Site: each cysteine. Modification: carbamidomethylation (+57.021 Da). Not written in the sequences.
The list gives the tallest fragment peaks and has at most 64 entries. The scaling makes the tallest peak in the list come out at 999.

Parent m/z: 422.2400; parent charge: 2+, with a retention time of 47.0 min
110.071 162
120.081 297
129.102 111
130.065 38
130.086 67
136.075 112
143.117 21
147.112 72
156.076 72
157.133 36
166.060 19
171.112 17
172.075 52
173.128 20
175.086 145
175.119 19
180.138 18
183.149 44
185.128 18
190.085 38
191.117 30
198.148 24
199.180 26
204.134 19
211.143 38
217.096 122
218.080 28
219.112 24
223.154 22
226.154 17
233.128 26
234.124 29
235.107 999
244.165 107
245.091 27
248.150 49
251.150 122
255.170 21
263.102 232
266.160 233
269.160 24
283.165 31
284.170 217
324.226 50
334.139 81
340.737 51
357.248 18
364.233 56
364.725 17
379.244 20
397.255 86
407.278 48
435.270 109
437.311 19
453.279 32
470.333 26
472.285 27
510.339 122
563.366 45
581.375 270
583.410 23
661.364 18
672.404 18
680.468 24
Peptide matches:
1. FN[Deamidated]ALIHK (50%)
2. FN[Deamidated]AIIHK (50%)
Neutral mass: 842.465 Da
Marked peaks (best match): 110.07 -> Imm-H; 120.08 -> Imm-F; 129.10 -> y1-H2O; 130.09 -> y1-NH3; 147.11 -> y1; 157.13 -> internal AL-CO; 185.13 -> internal AL; 223.15 -> internal IH-CO; 235.11 -> a2; 245.09 -> b2-H2O; 251.15 -> internal IH; 263.10 -> b2; 266.16 -> y2-H2O; 284.17 -> y2; 334.14 -> b3; 364.23 -> internal LIH; 379.24 -> y3-H2O; 397.26 -> y3; 435.27 -> internal ALIH; 510.34 -> y4; 581.38 -> y5

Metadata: Origin (species): Homo sapiens. MS2 fragmentation method: HCD.